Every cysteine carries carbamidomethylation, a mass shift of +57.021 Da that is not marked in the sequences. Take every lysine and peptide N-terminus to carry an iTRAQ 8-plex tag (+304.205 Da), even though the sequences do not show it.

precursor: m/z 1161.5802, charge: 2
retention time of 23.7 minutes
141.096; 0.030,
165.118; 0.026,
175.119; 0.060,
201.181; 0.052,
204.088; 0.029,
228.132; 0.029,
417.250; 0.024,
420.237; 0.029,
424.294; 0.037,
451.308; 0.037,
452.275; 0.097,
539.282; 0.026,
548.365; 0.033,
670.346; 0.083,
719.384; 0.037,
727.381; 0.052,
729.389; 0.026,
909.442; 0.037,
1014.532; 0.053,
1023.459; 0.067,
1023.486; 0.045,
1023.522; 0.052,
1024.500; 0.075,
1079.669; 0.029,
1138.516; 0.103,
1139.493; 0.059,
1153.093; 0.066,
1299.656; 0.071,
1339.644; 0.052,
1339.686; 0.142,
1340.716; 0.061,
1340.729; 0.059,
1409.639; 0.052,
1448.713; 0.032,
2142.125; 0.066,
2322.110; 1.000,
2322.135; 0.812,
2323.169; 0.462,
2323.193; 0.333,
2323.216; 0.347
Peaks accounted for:
ion	m/z
y1	175.119
y7	909.442
y8	1023.486
y9	1138.516
y12	1409.639
b1	452.275
b4	727.381
b7	1014.532
b10	1299.656
a1	424.294
precursor	2322.135
Rank 1: FSSTSVTGLN[+0.9840]NNEYQISR - 90%
Chemical formula: C92[13C]7H156N27[15N]O36
Calculated mass: 2321.1442 Da
Precursor error: +0.7 ppm
Share of listed intensity explained: 30%
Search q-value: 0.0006
Residues the ladder does not order: S2-T4, S5-V6, G8-L9, N12-S17

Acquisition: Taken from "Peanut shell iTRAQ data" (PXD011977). Species of origin: Arachis hypogaea. Conditions of this sample: run type: fraction series; material: shell; extract: high-pH reversed-phase peptide fraction; itraq channels: mixed treatment conditions. Cleaved with trypsin. Analysis was carried out on TripleTOF 5600.